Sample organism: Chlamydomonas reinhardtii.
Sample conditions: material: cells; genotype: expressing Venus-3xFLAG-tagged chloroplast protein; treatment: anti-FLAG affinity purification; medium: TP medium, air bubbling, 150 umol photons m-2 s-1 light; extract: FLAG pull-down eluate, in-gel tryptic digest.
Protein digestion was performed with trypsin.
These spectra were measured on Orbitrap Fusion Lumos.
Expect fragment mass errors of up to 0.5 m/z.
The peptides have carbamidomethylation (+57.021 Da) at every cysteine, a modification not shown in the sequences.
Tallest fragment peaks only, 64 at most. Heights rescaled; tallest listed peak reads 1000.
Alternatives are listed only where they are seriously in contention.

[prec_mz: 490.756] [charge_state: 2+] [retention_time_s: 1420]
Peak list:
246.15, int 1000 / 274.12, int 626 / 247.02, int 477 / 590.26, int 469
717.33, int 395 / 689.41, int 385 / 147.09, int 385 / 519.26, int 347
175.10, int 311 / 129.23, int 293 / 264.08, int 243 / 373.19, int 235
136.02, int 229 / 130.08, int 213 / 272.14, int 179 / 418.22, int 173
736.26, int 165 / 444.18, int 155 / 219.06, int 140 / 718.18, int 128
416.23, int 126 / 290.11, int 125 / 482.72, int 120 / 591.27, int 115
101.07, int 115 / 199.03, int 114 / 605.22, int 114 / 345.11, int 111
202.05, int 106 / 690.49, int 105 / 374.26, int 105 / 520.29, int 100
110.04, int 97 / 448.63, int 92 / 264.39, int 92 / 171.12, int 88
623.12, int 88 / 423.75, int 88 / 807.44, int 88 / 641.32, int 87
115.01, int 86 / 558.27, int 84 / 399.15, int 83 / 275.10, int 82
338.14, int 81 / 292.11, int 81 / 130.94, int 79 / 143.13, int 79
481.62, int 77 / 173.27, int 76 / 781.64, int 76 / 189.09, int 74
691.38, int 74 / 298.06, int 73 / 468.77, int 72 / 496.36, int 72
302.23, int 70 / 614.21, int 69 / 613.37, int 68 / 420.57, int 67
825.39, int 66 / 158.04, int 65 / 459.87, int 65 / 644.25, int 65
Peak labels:
| m/z | ion |
|---|---|
| 101.07 | a1 |
| 136.02 | Y immonium |
| 147.09 | y1 |
| 246.15 | y2 |
| 264.08 | a2 |
| 274.12 | b2-18 |
| 292.11 | b2 |
| 373.19 | b3-18 |
| 418.22 | y4 |
| 444.18 | b4-18 |
| 519.26 | y5 |
| 520.29 | y5 13C |
| 590.26 | y6 |
| 591.27 | y6 13C |
| 689.41 | y7 |
| 690.49 | y7 13C |
| 717.33 | b7-18 |
| 718.18 | b7-18 13C |
Candidate peptides: {"QYVATGDVK": 0.99}
PTMs: none
Chemical formula: C43H69N11O15
Cleavages seen: 6 of 8
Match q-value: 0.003
Protein: Uncharacterized protein (CHLRE_03g164000v5, A8IFN3)
Location: 183-191
Species: Chlamydomonas reinhardtii
Neutral mass: 979.497 Da
Order taken from the database: Q1-Y2, G6-D7